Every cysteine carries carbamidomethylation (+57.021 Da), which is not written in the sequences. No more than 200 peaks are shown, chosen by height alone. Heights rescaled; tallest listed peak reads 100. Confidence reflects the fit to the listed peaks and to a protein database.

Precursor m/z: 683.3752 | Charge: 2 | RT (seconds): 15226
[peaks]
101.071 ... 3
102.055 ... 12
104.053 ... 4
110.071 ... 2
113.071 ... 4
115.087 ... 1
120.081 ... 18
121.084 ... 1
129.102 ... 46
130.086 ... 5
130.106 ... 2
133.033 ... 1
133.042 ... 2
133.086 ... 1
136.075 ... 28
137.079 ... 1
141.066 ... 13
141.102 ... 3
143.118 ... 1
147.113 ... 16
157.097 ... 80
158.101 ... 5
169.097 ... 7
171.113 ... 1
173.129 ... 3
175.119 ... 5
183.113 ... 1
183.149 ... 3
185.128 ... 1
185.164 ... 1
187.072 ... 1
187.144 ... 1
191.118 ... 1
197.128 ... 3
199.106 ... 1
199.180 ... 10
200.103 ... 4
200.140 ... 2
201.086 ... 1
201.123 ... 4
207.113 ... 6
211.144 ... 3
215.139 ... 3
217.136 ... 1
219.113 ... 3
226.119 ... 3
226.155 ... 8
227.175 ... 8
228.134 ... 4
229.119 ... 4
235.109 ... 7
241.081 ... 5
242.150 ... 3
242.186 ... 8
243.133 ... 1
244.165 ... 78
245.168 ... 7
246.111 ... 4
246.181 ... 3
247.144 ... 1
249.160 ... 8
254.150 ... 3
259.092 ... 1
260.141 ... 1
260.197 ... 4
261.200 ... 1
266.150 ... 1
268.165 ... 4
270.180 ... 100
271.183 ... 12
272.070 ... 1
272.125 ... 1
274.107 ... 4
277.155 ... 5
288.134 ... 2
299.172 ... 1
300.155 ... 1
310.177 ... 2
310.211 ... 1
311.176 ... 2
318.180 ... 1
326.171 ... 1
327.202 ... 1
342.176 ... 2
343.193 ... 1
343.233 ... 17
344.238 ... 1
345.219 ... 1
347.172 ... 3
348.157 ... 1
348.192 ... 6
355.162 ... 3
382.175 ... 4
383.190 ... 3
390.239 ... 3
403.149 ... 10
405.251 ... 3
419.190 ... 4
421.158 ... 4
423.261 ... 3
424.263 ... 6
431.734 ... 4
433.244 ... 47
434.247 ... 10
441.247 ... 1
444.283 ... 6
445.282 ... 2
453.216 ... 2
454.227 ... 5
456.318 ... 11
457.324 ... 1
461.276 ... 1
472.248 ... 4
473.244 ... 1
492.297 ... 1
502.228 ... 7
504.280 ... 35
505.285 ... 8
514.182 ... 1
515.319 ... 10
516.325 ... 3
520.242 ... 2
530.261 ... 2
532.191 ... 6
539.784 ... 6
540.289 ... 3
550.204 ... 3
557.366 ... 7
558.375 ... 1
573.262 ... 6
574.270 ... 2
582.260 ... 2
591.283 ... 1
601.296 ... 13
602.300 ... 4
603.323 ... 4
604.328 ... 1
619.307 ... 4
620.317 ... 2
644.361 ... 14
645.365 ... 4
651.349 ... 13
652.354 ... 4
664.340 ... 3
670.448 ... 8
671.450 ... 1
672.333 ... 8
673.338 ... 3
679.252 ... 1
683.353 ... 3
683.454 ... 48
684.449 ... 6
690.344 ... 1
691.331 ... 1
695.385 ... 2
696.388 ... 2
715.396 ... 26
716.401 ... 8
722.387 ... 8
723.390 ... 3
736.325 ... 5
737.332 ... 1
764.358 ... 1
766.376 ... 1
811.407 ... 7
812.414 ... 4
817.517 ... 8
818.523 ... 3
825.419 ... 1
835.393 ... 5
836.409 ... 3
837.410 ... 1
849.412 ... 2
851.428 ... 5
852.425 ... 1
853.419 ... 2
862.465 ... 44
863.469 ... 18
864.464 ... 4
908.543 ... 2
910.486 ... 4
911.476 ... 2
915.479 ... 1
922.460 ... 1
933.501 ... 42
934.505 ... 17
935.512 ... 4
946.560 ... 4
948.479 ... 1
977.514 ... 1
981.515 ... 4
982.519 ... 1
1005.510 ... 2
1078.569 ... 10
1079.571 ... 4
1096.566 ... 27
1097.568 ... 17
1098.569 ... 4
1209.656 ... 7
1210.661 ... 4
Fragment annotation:
147.113	y(1) +K
244.165	y(2) +P
343.233	y(3) +V
444.283	y(4) +T
515.319	y(5) +A
644.361	y(6) +E
715.396	y(7) +A
862.465	y(8) +F
431.734	y(8)(2+)
933.501	y(9) +A
1096.566	y(10) +Y
1209.656	y(11) +L
157.097	b(1) +(carb)-L
270.180	b(2) +L
433.244	b(3) +Y
504.280	b(4) +A
651.349	b(5) +F
722.387	b(6) +A
851.428	b(7) +E
922.460	b(8) +A
130.086	y(1)-NH3
226.155	y(2)-H2O
539.784	y(10)-H2O(2+)
1005.510	b(9)-H2O
129.102	a(1)
242.186	a(2)
405.251	a(3)
173.129	int. TV-CO
183.113	int. TV-H2O
191.118	int. AF-CO
197.128	int. VP
201.086	int. AE
201.123	int. TV
207.113	int. YA-CO
219.113	int. AF
235.109	int. YA
249.160	int. LY-CO
272.125	int. AEA
277.155	int. LY
348.157	int. FAE
348.192	int. LYA
382.175	int. YAF
419.190	int. AFAE
453.216	int. YAFA
102.055	imm. E
120.081	imm. F
136.075	imm. Y
121.084	imm. F M+1
130.106	a(1) M+1
137.079	imm. Y M+1
158.101	b(1) M+1
245.168	y(2) M+1
271.183	b(2) M+1
344.238	y(3) M+1
434.247	b(3) M+1
445.282	y(4) M+1
505.285	b(4) M+1
516.325	y(5) M+1
540.289	y(10)-H2O(2+) M+1
645.365	y(6) M+1
652.354	b(5) M+1
716.401	y(7) M+1
723.390	b(6) M+1
852.425	b(7) M+1
863.469	y(8) M+1
864.464	y(8) M+2
934.505	y(9) M+1
935.512	y(9) M+2
1097.568	y(10) M+1
1098.569	y(10) M+2
1210.661	y(11) M+1
Possible sequences:
1. (carb)-LLYAFAEATVPK (99%)
Mods: carbamylation on the N-terminus; Molecular formula: C65H100N14O18; Calculated mass: 1364.7340 Da; Error: +1.3 ppm; Precursor neutral mass: 1364.736 Da

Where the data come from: The specimen is from Homo sapiens. The protease here was trypsin. Peptide fragmentation: HCD.